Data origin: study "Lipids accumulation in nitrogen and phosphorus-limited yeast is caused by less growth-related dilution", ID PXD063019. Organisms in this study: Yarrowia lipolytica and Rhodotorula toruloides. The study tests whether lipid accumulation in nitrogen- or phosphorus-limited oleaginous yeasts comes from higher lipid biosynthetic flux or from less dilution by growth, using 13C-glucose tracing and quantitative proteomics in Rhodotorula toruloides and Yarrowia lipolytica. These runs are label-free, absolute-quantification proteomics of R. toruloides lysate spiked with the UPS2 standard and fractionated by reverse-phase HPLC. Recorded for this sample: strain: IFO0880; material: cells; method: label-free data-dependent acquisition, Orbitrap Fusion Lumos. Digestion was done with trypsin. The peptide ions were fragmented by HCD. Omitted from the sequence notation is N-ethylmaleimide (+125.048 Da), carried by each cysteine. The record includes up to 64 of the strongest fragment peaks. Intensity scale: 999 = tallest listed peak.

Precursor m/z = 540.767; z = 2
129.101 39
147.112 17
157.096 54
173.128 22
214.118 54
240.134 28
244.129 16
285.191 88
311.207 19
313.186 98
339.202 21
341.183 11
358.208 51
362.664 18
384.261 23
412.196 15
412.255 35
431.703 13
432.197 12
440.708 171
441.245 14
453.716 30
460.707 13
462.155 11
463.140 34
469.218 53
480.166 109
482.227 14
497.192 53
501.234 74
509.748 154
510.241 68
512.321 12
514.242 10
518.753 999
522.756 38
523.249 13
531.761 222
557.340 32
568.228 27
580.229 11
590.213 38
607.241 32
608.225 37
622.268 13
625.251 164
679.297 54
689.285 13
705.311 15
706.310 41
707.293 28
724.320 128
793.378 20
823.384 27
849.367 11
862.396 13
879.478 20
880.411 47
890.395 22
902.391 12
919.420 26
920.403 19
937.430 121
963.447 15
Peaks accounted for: y1 (147.112), y3 (358.208), y4 (497.192), y5 (568.228), y6 (625.251), y7 (724.320), y7++ (362.664), y8 (823.384), y8++ (412.196), b2 (157.096), y2-NH3 (244.129), y3-NH3 (341.183), y4-NH3 (480.166), y6-H2O (607.241), y6-NH3 (608.225), y7-H2O (706.310), y7-NH3 (707.293), y9-H2O++ (453.716), y10-H2O (963.447), y10-H2O++ (482.227), b3-H2O (240.134), b4-H2O (339.202), b8-H2O (705.311), a2 (129.101), prec-H2O++ (531.761)
Ranked matches:
- VGTVVGADPNK and an aluminium ion in place of three protons (+23.958 Da), position not fixed by the fragments - probable, 90%
Observed mass: 1079.519 Da